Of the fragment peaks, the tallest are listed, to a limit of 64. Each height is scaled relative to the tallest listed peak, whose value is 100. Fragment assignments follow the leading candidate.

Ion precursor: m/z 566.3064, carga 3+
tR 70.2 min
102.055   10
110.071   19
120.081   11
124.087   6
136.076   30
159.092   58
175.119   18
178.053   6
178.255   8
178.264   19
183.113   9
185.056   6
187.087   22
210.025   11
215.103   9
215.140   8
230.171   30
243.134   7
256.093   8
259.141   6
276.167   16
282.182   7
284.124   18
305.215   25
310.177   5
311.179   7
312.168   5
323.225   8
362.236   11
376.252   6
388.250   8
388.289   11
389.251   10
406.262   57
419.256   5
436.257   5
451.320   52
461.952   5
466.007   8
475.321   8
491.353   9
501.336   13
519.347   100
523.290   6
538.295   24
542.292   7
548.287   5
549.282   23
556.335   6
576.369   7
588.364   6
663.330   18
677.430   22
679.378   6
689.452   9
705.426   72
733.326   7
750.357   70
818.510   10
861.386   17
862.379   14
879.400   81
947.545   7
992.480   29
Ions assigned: {"175.119": "y1", "276.167": "y2", "389.251": "y3", "549.282": "y4", "663.330": "y5", "750.357": "y6", "879.400": "y7", "992.480": "y8", "406.262": "b1", "519.347": "b2", "705.426": "b3", "818.510": "b4", "947.545": "b5", "259.141": "y2-NH3", "733.326": "y6-NH3", "861.386": "y7-H2O", "862.379": "y7-NH3", "501.336": "b2-H2O", "491.353": "a2", "677.430": "a3", "215.140": "internal-LT", "243.134": "internal-LE", "102.055": "Imm-E", "159.092": "Imm-W", "305.215": "whole tag"}
First choice: (+304.21)-TLWLESNC(+57.02)LTR (prob. 99%)
Chemical formula: C68[13C]7H122N18[15N]2O22S; Precursor error: +2.1 ppm; Explained intensity: 62%; Bond coverage: 10 of 10; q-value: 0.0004; Protein match: Leucine-rich repeat-containing protein 10 (Lrrc10, Q8K3W2); Residues: 125-135; Species: Mus musculus; Measured neutral mass: 1695.897 Da; Residues whose order the peaks leave open: none

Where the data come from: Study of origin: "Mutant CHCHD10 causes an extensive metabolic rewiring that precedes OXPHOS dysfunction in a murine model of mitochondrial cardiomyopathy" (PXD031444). The sample analysed here came from Mus musculus. Sample conditions: material: heart. Protease: trypsin. Data were collected with HCD fragmentation on Orbitrap Fusion Lumos.